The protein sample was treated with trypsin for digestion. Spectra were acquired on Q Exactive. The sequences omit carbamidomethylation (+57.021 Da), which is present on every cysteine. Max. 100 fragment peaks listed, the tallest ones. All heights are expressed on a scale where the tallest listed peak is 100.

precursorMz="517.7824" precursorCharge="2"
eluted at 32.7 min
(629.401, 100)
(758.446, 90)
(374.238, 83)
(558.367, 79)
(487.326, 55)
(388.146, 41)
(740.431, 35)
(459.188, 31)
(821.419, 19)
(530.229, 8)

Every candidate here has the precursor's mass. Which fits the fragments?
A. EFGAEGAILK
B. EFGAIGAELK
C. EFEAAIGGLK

Answer: C
A count of matched b and y ions gives 1 for A, 1 for B and 5 for C.

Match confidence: near certain, 99%
Peak labels:
374.238,y4
459.188,b4-H2O
487.326,y5
530.229,b5-H2O
558.367,y6
629.401,y7
740.431,y8-H2O
758.446,y8